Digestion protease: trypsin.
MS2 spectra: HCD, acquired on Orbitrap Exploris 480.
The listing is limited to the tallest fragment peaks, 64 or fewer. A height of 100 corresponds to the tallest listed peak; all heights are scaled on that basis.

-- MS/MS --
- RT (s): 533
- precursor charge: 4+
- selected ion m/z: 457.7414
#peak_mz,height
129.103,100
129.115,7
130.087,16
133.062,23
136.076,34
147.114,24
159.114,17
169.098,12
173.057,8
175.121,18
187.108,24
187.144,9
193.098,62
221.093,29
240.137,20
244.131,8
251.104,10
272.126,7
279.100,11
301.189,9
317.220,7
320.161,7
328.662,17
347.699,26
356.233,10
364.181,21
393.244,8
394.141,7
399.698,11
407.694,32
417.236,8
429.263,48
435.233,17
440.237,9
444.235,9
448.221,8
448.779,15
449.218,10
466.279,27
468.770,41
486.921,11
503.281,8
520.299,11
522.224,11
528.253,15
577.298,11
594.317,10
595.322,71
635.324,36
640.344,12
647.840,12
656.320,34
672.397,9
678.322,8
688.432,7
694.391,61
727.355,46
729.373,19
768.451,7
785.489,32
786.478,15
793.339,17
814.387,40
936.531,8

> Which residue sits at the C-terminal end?
Lysine [K].

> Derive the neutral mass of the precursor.
Computed: 1826.936 Da. Method: (m/z − 1.00728) × 4.

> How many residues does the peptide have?
A total of 17 residues.

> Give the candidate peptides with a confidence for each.
VDGVYDKDPAKHADAVK
Confidence in the match: 0.99

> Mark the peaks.
129.10 y1-H2O, 130.09 y1-NH3, 136.08 immonium Y, 147.11 y1, 159.11 y3 2+, 187.11 a2, 244.13 a3, 272.13 b3, 317.22 y3, 468.77 y9 2+, 503.28 y5, 528.25 b15 3+, 640.34 y6, 647.84 y12 2+, 729.37 y13 2+, 768.45 y7, 936.53 y9